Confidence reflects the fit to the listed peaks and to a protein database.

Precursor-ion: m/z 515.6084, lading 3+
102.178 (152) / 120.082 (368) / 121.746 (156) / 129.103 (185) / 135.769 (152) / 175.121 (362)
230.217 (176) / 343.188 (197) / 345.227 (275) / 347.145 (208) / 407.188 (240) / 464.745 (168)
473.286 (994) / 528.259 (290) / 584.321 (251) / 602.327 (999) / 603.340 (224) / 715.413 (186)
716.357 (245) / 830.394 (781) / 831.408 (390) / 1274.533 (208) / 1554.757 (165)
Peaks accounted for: imm F at 120.082 | y1 at 175.121 | b2 at 343.188 | y3 at 345.227 | b6-NH3²⁺ at 407.188 | y4 at 473.286 | b8-NH3²⁺ at 528.259 | y5-H2O at 584.321 | y5 at 602.327 | y6 at 715.413 | b5 at 716.357 | b6 at 830.394
Likeliest peptide: WRFPENLEQAVR (prob. 99%)
Chemical formula: C70H105N21O19 | Monoisotopic mass: 1543.7896 Da | Mass error: +8.9 ppm | Backbone bonds with an ion: 7 of 11 | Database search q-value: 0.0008 | Precursor neutral mass: 1543.803 Da | Order not shown by the fragments: W1-R2, F3-E5, A10-V11

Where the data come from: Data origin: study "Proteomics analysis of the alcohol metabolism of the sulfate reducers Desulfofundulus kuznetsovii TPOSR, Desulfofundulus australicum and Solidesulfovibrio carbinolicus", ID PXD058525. Enzyme used for proteolysis: trypsin. The instrument in this experiment was Orbitrap Exploris 480; ions were fragmented by HCD.